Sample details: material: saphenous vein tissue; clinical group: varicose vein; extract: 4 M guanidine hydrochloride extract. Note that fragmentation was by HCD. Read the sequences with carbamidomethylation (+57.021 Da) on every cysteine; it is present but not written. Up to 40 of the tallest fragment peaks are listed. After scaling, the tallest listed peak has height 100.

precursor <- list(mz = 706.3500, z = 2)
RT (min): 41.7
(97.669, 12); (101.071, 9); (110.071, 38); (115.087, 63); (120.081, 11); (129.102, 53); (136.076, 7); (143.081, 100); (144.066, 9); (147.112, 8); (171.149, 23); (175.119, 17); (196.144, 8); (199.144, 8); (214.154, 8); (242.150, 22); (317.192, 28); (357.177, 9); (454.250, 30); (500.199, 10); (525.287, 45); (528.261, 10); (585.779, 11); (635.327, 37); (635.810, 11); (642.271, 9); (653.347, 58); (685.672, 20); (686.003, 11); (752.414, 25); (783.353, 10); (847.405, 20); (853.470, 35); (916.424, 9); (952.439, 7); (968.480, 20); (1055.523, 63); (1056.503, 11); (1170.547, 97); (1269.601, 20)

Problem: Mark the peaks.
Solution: 101.071 imm. Q, 110.071 imm. H, 115.087 a1, 143.081 b1, 175.119 y1, 214.154 a2, 242.150 b2, 317.192 y3, 357.177 b3, 454.250 y4, 525.287 y5, 528.261 y10++, 585.779 y11++, 642.271 b6-H2O, 653.347 y6, 752.414 y7, 853.470 y8, 968.480 y9, 1055.523 y10, 1170.547 y11, 1269.601 y12

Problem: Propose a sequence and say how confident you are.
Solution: (carb)-VVDSDTVQAHAAR
Probability correct: 99%

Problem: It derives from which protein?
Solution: Synaptopodin-2 (SYNPO2, Q9UMS6), residues 887 to 899.

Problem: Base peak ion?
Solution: m/z 143.081: b1, the first residue (V), charge 1+.